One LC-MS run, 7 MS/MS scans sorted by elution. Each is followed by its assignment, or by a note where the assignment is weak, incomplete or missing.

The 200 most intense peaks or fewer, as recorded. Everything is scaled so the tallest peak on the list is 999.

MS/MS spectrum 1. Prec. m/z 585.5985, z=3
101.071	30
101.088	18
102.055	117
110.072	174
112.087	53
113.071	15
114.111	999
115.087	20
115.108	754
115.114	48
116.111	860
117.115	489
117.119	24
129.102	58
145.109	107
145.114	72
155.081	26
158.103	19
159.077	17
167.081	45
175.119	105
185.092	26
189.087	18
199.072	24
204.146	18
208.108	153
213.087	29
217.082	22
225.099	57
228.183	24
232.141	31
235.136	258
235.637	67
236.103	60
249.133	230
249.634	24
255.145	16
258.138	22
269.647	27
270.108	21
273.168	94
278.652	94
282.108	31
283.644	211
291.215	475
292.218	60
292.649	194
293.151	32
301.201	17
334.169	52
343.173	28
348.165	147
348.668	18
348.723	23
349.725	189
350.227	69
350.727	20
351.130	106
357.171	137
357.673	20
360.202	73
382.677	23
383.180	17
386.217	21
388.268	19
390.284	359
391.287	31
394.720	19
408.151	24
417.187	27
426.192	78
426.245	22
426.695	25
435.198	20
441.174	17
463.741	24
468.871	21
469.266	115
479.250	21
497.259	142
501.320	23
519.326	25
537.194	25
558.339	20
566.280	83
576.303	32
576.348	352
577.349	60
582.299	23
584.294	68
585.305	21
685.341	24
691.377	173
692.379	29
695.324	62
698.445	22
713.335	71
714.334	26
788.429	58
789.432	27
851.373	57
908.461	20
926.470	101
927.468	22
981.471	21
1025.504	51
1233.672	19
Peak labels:
m/z 101.07: immonium Q
m/z 102.06: immonium E
m/z 110.07: immonium H
m/z 114.11: reporter
m/z 115.11: reporter
m/z 115.11: reporter
m/z 116.11: reporter
m/z 117.12: reporter
m/z 117.12: reporter
m/z 145.11: intact tag
m/z 185.09: internal PD-CO
m/z 189.09: internal SE-CO
m/z 199.07: internal SE-H2O
m/z 213.09: internal PD
m/z 217.08: internal SE
m/z 225.10: internal SH
m/z 249.13: b3^2
m/z 249.63: b3^2 13C
m/z 270.11: internal PDG
m/z 273.17: b1
m/z 283.64: b4-H2O^2
m/z 291.22: y1
m/z 292.22: y1 13C
m/z 292.65: b4^2
m/z 293.15: b4^2 13C
m/z 343.17: b2-NH3
m/z 348.17: b5-H2O^2
m/z 348.67: b5-H2O^2 13C
m/z 357.17: b5^2
m/z 357.67: b5^2 13C
m/z 360.20: b2
m/z 390.28: y2
m/z 391.29: y2 13C
m/z 394.72: y6^2
m/z 435.20: b7-H3PO4^2
m/z 441.17: internal SHSE
m/z 469.27: a3
m/z 479.25: b3-H2O
m/z 497.26: b3
m/z 501.32: y3-H2O
m/z 519.33: y3
m/z 558.34: y4-H2O
m/z 566.28: b4-H2O
m/z 576.35: y4
m/z 577.35: y4 13C
m/z 685.34: a5
m/z 691.38: y5
m/z 692.38: y5 13C
m/z 695.32: b5-H2O
m/z 713.34: b5
m/z 714.33: b5 13C
m/z 788.43: y6
m/z 789.43: y6 13C
Sequences that fit:
  [iTRAQ4plex]-QSHSESS[Phospho]PDGEVK[iTRAQ4plex], 0.55
  [iTRAQ4plex]-QSHSES[Phospho]SPDGEVK[iTRAQ4plex], 0.35
  [iTRAQ4plex]-QSHS[Phospho]ESSPDGEVK[iTRAQ4plex], 0.05
The site of the modification is ambiguous.
Species: Mus musculus

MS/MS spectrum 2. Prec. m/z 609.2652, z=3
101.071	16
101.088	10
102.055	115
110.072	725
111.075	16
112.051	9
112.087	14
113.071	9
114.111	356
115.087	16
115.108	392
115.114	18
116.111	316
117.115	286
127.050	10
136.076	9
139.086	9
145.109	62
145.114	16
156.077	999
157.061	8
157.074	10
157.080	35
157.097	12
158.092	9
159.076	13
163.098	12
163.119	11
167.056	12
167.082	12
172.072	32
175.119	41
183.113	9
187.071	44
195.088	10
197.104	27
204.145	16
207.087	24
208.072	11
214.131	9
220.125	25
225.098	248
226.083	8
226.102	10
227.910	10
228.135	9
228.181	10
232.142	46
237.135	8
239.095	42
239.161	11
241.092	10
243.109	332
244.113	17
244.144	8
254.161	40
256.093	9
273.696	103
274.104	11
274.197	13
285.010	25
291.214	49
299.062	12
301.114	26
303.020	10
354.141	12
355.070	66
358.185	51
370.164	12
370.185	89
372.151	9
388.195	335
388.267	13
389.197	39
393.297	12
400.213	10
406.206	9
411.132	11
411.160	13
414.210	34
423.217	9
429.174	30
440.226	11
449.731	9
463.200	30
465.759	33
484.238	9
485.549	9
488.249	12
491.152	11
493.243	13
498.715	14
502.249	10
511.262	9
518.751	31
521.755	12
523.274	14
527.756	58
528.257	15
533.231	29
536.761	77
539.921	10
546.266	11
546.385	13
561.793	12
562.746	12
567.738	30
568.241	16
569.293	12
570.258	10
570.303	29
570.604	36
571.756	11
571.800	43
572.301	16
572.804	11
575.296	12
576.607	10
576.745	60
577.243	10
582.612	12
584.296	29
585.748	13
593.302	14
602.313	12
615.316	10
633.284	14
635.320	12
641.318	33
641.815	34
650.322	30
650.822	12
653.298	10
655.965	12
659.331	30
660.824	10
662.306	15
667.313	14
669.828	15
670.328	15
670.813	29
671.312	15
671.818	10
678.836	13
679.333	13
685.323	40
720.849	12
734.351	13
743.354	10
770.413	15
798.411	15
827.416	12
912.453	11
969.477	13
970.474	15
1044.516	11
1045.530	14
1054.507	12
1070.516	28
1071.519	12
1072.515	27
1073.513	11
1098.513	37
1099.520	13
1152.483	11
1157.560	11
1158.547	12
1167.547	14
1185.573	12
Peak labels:
m/z 102.06: immonium E
m/z 110.07: immonium H
m/z 111.08: immonium H 13C
m/z 112.09: immonium R-NH3
m/z 114.11: reporter
m/z 115.11: reporter
m/z 115.11: reporter
m/z 116.11: reporter
m/z 117.12: reporter
m/z 145.11: intact tag
m/z 156.08: y1
m/z 157.08: y1 13C
m/z 159.08: internal AS
m/z 172.07: internal NG
m/z 187.07: internal GE
m/z 204.15: a1
m/z 214.13: internal RG
m/z 225.10: y2-H2O
m/z 226.10: y2-H2O 13C
m/z 228.14: internal LN
m/z 232.14: b1
m/z 243.11: y2
m/z 244.11: y2 13C
m/z 254.16: internal PR
m/z 256.09: internal GES-H2O
m/z 274.10: internal GES
m/z 301.11: internal NGE
m/z 354.14: y3-H2O
m/z 370.16: b5^2
m/z 372.15: y3
m/z 388.20: b3-H3PO4
m/z 389.20: b3-H3PO4 13C
m/z 411.16: y4-H2O
m/z 414.21: b7-H3PO4^2
m/z 429.17: y4
m/z 440.23: internal PRGE
m/z 449.73: b8-H3PO4^2
m/z 463.20: b7^2
m/z 493.24: b9-H3PO4^2
m/z 498.72: b8^2
m/z 511.26: internal PRGEA
m/z 533.23: b9-H2O^2
m/z 536.76: b10-H3PO4^2
m/z 576.61: prec-H3PO4^3
m/z 576.75: b10-H2O^2
m/z 577.24: b10-H2O^2 13C
m/z 585.75: b10^2
m/z 593.30: b11-H3PO4^2
m/z 633.28: b11-H2O^2
m/z 650.32: b12-H3PO4^2
m/z 650.82: b12-H3PO4^2 13C
m/z 662.31: y13-NH3^2
m/z 670.81: y13^2
m/z 671.31: y13^2 13C
m/z 671.82: y13^2 13C2
m/z 678.84: b13-H3PO4^2
m/z 679.33: b13-H3PO4^2 13C
m/z 743.35: b14-H3PO4^2
m/z 827.42: b7-H3PO4
m/z 1072.52: b10-H3PO4
m/z 1073.51: b10-H3PO4 13C
m/z 1152.48: b10-H2O
Sequences that fit:
  [iTRAQ4plex]-SSS[Phospho]PRGEASSLNGESH, 0.85
  [iTRAQ4plex]-SS[Phospho]SPRGEASSLNGESH, 0.15
The site of the modification is ambiguous.
Species: Mus musculus

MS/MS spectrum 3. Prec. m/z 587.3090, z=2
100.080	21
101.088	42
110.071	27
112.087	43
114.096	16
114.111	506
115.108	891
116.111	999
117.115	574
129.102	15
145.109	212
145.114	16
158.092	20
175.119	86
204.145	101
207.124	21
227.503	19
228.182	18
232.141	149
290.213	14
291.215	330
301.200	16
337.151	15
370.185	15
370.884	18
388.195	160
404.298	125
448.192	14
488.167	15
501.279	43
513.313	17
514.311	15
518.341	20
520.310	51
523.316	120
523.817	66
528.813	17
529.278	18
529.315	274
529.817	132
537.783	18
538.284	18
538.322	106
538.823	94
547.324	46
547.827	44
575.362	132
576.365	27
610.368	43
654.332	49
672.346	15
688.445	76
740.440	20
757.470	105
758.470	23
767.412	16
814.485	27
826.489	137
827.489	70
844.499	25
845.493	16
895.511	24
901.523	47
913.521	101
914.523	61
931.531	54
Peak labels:
m/z 114.11: reporter
m/z 115.11: reporter
m/z 116.11: reporter
m/z 117.12: reporter
m/z 145.11: intact tag
m/z 204.15: a1
m/z 232.14: b1
m/z 291.22: y1
m/z 388.20: b3-H3PO4
m/z 404.30: y2
m/z 501.28: b4-H3PO4
m/z 518.34: y3
m/z 538.32: prec-H3PO4^2
m/z 538.82: prec-H3PO4^2 13C
m/z 575.36: y4
m/z 576.37: y4 13C
m/z 672.35: b6-H3PO4
m/z 688.45: y5
m/z 757.47: y6-H3PO4
m/z 758.47: y6-H3PO4 13C
m/z 844.50: y7-H3PO4
Sequences that fit:
  [iTRAQ4plex]-SSS[Phospho]LGNLK[iTRAQ4plex], 0.90
  [iTRAQ4plex]-SS[Phospho]SLGNLK[iTRAQ4plex], 0.10
The site of the modification is ambiguous.
Species: Mus musculus

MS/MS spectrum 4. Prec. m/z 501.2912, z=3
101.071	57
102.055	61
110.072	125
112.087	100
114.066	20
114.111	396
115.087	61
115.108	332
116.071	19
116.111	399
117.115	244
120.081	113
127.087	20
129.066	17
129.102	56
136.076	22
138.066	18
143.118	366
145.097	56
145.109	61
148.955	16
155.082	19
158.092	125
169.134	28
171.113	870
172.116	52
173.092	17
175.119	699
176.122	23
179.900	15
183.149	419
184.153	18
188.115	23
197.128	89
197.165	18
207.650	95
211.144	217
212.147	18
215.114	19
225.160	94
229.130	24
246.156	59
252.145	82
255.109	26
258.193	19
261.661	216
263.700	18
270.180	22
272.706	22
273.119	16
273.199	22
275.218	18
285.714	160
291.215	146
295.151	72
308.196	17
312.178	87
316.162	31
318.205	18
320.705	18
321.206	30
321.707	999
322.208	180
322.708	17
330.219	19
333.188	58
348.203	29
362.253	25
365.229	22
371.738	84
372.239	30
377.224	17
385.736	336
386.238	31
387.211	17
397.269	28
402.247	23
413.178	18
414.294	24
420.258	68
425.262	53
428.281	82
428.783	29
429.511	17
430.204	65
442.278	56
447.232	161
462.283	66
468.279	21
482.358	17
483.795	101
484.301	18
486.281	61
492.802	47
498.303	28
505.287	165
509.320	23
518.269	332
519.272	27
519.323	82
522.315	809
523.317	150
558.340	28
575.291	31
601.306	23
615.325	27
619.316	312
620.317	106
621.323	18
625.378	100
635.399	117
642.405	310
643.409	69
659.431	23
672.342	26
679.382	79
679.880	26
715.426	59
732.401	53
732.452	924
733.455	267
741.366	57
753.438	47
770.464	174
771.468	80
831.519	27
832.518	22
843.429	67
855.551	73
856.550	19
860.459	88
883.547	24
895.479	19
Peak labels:
m/z 101.07: immonium Q
m/z 112.09: immonium R-NH3
m/z 114.11: reporter
m/z 115.11: reporter
m/z 116.11: reporter
m/z 117.12: reporter
m/z 145.11: intact tag
m/z 158.09: y1-NH3
m/z 175.12: y1
m/z 176.12: y1 13C
m/z 207.65: b2^2
m/z 215.11: y4-H2O^2
m/z 229.13: y2-NH3
m/z 246.16: y2
m/z 255.11: internal ANS-H2O
m/z 258.19: b1
m/z 273.12: internal ANS
m/z 316.16: y3-NH3
m/z 321.71: b4^2
m/z 322.21: b4^2 13C
m/z 322.71: b4^2 13C2
m/z 333.19: y3
m/z 377.22: b5-NH3^2
m/z 385.74: b5^2
m/z 386.24: b5^2 13C
m/z 397.27: b2-NH3
m/z 414.29: b2
m/z 430.20: y4-NH3
m/z 442.28: b6^2
m/z 447.23: y4
m/z 483.80: b7-H2O^2
m/z 484.30: b7-H2O^2 13C
m/z 492.80: b7^2
m/z 518.27: y5
m/z 519.27: y5 13C
m/z 601.31: y6-H2O
m/z 619.32: y6
m/z 620.32: y6 13C
m/z 621.32: y6 13C2
m/z 625.38: b4-NH3
m/z 642.41: b4
m/z 643.41: b4 13C
m/z 732.40: y7
m/z 753.44: b5-NH3
m/z 770.46: b5
m/z 771.47: b5 13C
m/z 843.43: y8-NH3
m/z 855.55: a6
m/z 856.55: a6 13C
m/z 860.46: y8
m/z 883.55: b6
Sequences that fit:
  [iTRAQ4plex]-LRLDQLTANSAR, 0.99
Species: Mus musculus

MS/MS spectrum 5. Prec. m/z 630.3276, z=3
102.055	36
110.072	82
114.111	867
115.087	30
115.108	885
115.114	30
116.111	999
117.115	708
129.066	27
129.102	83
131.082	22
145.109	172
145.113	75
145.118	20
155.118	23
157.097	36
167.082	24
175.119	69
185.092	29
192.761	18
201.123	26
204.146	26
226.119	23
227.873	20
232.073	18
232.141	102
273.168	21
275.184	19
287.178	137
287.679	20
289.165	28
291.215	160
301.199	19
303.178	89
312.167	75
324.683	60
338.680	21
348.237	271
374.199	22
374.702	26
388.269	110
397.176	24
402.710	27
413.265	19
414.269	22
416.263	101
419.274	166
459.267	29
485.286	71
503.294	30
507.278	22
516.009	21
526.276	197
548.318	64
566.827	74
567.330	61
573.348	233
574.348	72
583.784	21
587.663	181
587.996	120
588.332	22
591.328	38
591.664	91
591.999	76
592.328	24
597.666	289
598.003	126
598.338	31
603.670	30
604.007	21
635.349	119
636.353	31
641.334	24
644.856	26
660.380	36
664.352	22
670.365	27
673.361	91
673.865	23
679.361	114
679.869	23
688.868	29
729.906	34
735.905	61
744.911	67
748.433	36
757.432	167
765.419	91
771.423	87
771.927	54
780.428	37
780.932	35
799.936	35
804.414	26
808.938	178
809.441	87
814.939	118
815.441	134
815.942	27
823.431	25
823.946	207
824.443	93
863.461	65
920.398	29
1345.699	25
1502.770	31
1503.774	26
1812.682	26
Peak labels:
m/z 102.06: immonium E
m/z 114.11: reporter
m/z 115.11: reporter
m/z 115.11: reporter
m/z 116.11: reporter
m/z 117.12: reporter
m/z 145.11: intact tag
m/z 204.15: a1
m/z 232.14: b1
m/z 275.18: a2
m/z 291.22: y1
m/z 303.18: b2
m/z 348.24: y2
m/z 388.27: a3
m/z 416.26: b3
m/z 419.27: y3
m/z 485.29: b4-H2O
m/z 503.29: b4
m/z 548.32: y4
m/z 566.83: y9^2
m/z 567.33: y9^2 13C
m/z 597.67: prec-H3PO4^3
m/z 598.00: prec-H3PO4^3 13C
m/z 598.34: prec-H3PO4^3 13C2
m/z 635.35: y5
m/z 636.35: y5 13C
m/z 644.86: y11-H3PO4^2
m/z 744.91: y13-H3PO4^2
m/z 748.43: y6
m/z 780.43: y14-H3PO4^2
m/z 780.93: y14-H3PO4^2 13C
m/z 863.46: y7
Sequences that fit:
  [iTRAQ4plex]-SALSSS[Phospho]LRDLSEAGK[iTRAQ4plex], 0.55
  [iTRAQ4plex]-SALSS[Phospho]SLRDLSEAGK[iTRAQ4plex], 0.40
The site of the modification is ambiguous.
Species: Mus musculus

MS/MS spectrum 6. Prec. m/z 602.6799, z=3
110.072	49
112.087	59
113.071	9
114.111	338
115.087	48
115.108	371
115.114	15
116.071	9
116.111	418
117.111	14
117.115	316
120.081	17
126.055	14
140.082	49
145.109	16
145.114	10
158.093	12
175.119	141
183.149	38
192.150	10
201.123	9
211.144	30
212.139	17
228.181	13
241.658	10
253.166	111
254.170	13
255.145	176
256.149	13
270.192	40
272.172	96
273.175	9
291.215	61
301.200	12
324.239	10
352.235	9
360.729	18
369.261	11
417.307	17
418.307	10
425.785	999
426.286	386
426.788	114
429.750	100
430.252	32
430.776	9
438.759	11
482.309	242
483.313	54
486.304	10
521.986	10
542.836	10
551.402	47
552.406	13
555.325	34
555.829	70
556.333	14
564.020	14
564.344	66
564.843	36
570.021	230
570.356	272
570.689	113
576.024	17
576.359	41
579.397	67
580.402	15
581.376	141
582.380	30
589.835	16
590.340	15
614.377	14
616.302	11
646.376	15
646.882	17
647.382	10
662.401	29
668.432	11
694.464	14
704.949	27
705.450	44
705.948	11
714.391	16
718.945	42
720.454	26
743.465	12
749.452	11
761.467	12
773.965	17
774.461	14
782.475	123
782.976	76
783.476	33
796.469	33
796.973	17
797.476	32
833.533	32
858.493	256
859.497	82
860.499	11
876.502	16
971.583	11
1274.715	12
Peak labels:
m/z 112.09: immonium R-NH3
m/z 114.11: reporter
m/z 115.11: reporter
m/z 115.11: reporter
m/z 116.11: reporter
m/z 117.11: reporter
m/z 117.12: reporter
m/z 145.11: intact tag
m/z 158.09: y1-NH3
m/z 175.12: y1
m/z 183.15: internal PI-CO
m/z 211.14: internal PI
m/z 241.66: y4^2
m/z 255.15: y2-NH3
m/z 256.15: y2-NH3 13C
m/z 270.19: internal LR
m/z 272.17: y2
m/z 273.18: y2 13C
m/z 360.73: y6-NH3^2
m/z 369.26: internal LRV
m/z 417.31: b1
m/z 418.31: b1 13C
m/z 425.79: y7^2
m/z 426.29: y7^2 13C
m/z 426.79: y7^2 13C2
m/z 429.75: b6-H3PO4^2
m/z 430.25: b6-H3PO4^2 13C
m/z 482.31: y4
m/z 483.31: y4 13C
m/z 555.33: y10^2
m/z 570.02: prec-H3PO4^3
m/z 570.36: prec-H3PO4^3 13C
m/z 570.69: prec-H3PO4^3 13C2
m/z 581.38: y5
m/z 582.38: y5 13C
m/z 589.84: y11-H3PO4^2
m/z 590.34: y11-H3PO4^2 13C
m/z 646.38: y12-H3PO4^2
m/z 646.88: y12-H3PO4^2 13C
m/z 647.38: y12-H3PO4^2 13C2
m/z 662.40: b10-H3PO4^2
m/z 718.95: b11-H3PO4^2
m/z 720.45: y6-NH3
m/z 743.47: b5-H3PO4
m/z 833.53: y7-NH3
m/z 858.49: b6-H3PO4
m/z 859.50: b6-H3PO4 13C
m/z 860.50: b6-H3PO4 13C2
m/z 971.58: b7-H3PO4
Sequences that fit:
  [iTRAQ4plex]-K[iTRAQ4plex]LS[Phospho]SGDLRVPIPR, 0.95
  [iTRAQ4plex]-K[iTRAQ4plex]LSS[Phospho]GDLRVPIPR, 0.05
The site of the modification is ambiguous.
Species: Mus musculus

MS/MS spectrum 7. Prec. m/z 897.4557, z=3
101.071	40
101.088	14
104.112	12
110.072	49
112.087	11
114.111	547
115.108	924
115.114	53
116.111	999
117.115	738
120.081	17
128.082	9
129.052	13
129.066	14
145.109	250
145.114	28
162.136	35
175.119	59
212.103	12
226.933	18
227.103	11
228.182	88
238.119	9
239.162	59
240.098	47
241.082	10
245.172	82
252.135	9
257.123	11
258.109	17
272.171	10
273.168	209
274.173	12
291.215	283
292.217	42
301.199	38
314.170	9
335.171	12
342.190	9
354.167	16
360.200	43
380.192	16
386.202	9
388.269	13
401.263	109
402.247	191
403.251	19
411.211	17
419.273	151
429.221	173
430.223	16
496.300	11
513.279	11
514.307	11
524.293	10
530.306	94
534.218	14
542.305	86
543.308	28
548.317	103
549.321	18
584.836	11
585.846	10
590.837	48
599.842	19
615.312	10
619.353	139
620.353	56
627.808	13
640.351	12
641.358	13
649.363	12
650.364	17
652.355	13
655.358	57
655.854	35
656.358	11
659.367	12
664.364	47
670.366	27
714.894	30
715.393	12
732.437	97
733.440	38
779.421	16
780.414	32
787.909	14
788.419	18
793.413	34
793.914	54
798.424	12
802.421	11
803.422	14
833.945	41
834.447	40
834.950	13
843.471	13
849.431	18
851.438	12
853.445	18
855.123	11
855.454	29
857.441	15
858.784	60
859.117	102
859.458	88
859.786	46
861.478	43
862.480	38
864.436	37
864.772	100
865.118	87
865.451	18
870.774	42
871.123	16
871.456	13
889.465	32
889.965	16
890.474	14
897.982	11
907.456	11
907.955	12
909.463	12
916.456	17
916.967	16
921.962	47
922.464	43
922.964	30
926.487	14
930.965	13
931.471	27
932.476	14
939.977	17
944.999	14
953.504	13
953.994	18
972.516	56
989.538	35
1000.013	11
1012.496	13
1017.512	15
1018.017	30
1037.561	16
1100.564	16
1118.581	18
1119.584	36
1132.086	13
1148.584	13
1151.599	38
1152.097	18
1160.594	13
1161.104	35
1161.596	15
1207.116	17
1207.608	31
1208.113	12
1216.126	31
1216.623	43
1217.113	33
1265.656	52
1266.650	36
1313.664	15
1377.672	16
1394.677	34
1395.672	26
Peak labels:
m/z 101.07: immonium Q
m/z 114.11: reporter
m/z 115.11: reporter
m/z 115.11: reporter
m/z 116.11: reporter
m/z 117.12: reporter
m/z 120.08: immonium F
m/z 145.11: intact tag
m/z 240.10: internal EQ-H2O
m/z 245.17: a1
m/z 257.12: internal QQ
m/z 258.11: internal EQ
m/z 273.17: b1
m/z 274.17: b1 13C
m/z 291.22: y1
m/z 292.22: y1 13C
m/z 314.17: internal ELA
m/z 342.19: b2-H2O
m/z 360.20: b2
m/z 401.26: y2-H2O
m/z 402.25: y2-NH3
m/z 403.25: y2-NH3 13C
m/z 419.27: y2
m/z 429.22: b3-H3PO4
m/z 430.22: b3-H3PO4 13C
m/z 530.31: y3-H2O
m/z 534.22: internal EFEQ
m/z 542.31: b4-H3PO4
m/z 543.31: b4-H3PO4 13C
m/z 548.32: y3
m/z 549.32: y3 13C
m/z 599.84: b8-H3PO4^2
m/z 619.35: y4
m/z 620.35: y4 13C
m/z 664.36: b9-H3PO4^2
m/z 670.37: b5-H3PO4
m/z 732.44: y5
m/z 733.44: y5 13C
m/z 798.42: b6-H3PO4
m/z 802.42: b11-H3PO4^2
m/z 833.95: y11^2
m/z 834.45: y11^2 13C
m/z 834.95: y11^2 13C2
m/z 843.47: y6-H2O
m/z 861.48: y6
m/z 862.48: y6 13C
m/z 889.47: y12-NH3^2
m/z 889.97: y12-NH3^2 13C
m/z 890.47: y12-NH3^2 13C2
m/z 926.49: b7-H3PO4
m/z 930.97: b13-H3PO4^2
m/z 931.47: b13-H3PO4^2 13C
m/z 972.52: y7-NH3
m/z 989.54: y7
m/z 1100.56: y8-H2O
m/z 1118.58: y8
m/z 1160.59: y17-H3PO4^2
m/z 1161.10: y17-H3PO4^2 13C
m/z 1161.60: y17-H3PO4^2 13C2
m/z 1265.66: y9
m/z 1266.65: y9 13C
m/z 1377.67: y10-NH3
Sequences that fit:
  [iTRAQ4plex]-QSS[Phospho]LQQQK[iTRAQ4plex]EFEQELAEQK[iTRAQ4plex], 0.98
Species: Mus musculus

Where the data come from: The sample was sourced from Mus musculus. The study asks how type I interferon (IFN-α) changes protein phosphorylation in the brain. Primary mouse microglia and astrocytes were treated with IFN-α for 0, 5, 15 and 30 min, and cerebella of transgenic GIFN39 mice with brain-targeted IFN-α production were compared with wild-type mice. Conditions were multiplexed with isobaric labels, and peptides were split into phospho-enriched and non-phosphorylated populations with HILIC fractionation. Recorded for this sample: material: primary astrocytes; extract: singly phosphorylated peptides; fraction: 2. The protease here was trypsin. The peptides were measured on Q Exactive.